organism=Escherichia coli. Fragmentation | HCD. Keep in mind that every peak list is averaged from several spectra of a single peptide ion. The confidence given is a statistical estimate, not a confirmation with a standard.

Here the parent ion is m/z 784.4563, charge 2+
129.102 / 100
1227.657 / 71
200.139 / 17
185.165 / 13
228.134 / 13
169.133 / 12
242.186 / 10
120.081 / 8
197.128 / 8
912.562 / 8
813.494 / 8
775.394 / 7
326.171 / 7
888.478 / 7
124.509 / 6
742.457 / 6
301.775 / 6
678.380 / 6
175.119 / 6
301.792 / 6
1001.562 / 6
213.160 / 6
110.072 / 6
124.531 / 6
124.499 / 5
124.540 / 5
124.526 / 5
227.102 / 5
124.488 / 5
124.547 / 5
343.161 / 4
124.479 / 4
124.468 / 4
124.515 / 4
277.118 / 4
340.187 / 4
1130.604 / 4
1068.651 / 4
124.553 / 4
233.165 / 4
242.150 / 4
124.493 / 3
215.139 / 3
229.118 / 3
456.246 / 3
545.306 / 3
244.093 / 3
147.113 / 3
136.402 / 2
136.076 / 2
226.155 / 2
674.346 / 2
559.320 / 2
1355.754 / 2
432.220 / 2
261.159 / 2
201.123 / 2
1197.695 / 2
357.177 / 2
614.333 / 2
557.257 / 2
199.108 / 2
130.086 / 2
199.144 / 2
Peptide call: VLKPELLTEIAGER
How sure: 0.99
Formula: C70H122N18O22; Theoretical neutral mass: 1566.8981 Da; Explained intensity: 30%; Cleavages seen: 10 of 13; Organism: Escherichia coli; Order not shown by the fragments: V1-L2, A11-E13
Matched peaks:
m/z 175.119: y1
m/z 185.165: a2
m/z 213.160: b2
m/z 242.150: int(IAG)
m/z 340.187: int(PEL)
m/z 432.220: y4
m/z 545.306: y5
m/z 614.333: y11++
m/z 674.346: y6
m/z 678.380: y12++
m/z 775.394: y7
m/z 888.478: y8
m/z 1001.562: y9
m/z 1130.604: y10
m/z 1227.657: y11
m/z 1355.754: y12